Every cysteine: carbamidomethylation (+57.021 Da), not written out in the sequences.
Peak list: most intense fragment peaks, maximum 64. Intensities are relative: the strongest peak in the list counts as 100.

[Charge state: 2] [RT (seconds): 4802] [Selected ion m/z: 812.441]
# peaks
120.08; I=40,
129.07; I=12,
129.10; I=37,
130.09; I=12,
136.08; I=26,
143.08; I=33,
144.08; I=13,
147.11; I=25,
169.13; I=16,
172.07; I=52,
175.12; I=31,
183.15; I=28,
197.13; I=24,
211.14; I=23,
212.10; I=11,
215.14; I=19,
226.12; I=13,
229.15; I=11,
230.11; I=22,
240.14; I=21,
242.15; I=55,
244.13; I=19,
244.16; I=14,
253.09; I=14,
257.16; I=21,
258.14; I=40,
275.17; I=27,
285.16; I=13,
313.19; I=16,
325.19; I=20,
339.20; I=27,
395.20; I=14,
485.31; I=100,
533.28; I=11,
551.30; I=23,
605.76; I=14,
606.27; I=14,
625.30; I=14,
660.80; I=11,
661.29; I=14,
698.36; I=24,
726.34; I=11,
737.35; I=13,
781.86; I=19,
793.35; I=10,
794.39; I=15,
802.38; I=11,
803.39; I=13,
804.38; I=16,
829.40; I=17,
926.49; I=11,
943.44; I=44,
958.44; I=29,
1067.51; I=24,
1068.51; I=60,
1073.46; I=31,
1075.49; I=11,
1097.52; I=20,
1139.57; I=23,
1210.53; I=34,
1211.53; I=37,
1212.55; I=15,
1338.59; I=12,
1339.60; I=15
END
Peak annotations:
* 147.11 = y1 +K
* 275.17 = y2 +Q
* 485.31 = y4 +PI
* 143.08 = b1 +(carb)-V
* 242.15 = b2 +V
* 313.19 = b3 +A
* 551.30 = b5 +TH
* 698.36 = b6 +F
* 829.40 = b7 +M
* 943.44 = b8 +N
* 1139.57 = b10 +PV
* 129.10 = y1-H2O
* 130.09 = y1-NH3
* 257.16 = y2-H2O
* 258.14 = y2-NH3
* 533.28 = b5-H2O
* 339.20 = internal-PIQ
* 120.08 = Imm-F
Putative peptide: (carb)-VVATHFMNPVPIQK
Estimated confidence: 85%
Other contenders: none
Mods: carbamylation on the N-terminus | Molecular formula: C74H118N20O19S | Calculated monoisotopic mass: 1622.8603 Da | Share of listed intensity explained: 39% | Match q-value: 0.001 | Source protein: 3-hydroxybutyryl-CoA dehydrogenase (SEPCBS57363_005372, A0ABP0DX52) | Observed mass: 1622.867 Da | Order not fixed by the main ion series: T4-H5, P9-V10, P11-I12

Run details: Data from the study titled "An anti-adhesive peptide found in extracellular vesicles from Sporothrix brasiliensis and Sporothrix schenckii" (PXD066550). The sample was obtained from Sporothrix sp. The enzyme used for digestion was trypsin. The fragmentation method was HCD, and the measurements were made on Orbitrap Exploris 480.